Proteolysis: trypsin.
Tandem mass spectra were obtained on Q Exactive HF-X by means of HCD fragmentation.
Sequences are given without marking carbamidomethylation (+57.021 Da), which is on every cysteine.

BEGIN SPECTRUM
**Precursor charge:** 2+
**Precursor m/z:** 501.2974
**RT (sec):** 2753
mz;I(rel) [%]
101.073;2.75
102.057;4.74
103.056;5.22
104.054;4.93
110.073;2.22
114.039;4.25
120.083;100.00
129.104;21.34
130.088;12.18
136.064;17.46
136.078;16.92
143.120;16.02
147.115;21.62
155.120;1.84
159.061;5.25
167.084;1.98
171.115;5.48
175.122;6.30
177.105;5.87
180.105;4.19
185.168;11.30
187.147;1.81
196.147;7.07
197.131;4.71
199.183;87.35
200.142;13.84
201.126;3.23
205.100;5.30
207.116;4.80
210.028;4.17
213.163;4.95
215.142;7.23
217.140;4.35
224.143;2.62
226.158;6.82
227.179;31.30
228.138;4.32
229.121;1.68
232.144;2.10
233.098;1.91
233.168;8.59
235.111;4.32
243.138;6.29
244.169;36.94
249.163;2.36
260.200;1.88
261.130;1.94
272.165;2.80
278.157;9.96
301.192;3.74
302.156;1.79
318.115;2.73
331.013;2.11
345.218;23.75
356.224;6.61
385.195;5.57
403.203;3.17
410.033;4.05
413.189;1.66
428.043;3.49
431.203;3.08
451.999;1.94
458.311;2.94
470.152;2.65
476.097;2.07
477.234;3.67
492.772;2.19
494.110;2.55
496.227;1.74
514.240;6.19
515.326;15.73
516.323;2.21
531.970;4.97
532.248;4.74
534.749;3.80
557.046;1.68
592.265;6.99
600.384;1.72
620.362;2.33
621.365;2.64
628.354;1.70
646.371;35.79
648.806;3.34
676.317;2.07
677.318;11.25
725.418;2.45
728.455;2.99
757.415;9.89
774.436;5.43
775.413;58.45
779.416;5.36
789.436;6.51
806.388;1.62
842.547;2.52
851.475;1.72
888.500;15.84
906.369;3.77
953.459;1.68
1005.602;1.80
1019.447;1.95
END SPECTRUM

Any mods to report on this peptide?
The answer is no.

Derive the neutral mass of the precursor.
Multiplying (m/z − 1.00728) by 2 gives a neutral mass of 1000.580 Da.

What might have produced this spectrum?
* LLEMGITPK	almost certain

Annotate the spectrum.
{"y1": 147.115, "y2": 244.169, "y3": 345.218, "y5": 515.326, "y6": 646.371, "y7": 775.413, "y8": 888.500, "b2": 227.179, "b3": 356.224, "y1-H2O": 129.104, "y1-NH3": 130.088, "y2-H2O": 226.158, "y5-H2O++": 249.163, "y6-H2O": 628.354, "a2": 199.183, "internal GI-CO": 143.120, "internal GI": 171.115, "internal IT-CO": 187.147, "internal IT-H2O": 197.131, "internal IT": 215.142, "internal LE": 243.138, "internal GIT": 272.165, "internal MGI": 302.156, "internal EMG": 318.115, "internal LEMG": 431.203, "imm. E": 102.057, "imm. M": 104.054}

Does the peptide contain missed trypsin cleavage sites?
Missed sites: 0.

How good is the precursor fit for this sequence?
From the calculated m/z, 501.2886, an error of +17.5 ppm follows.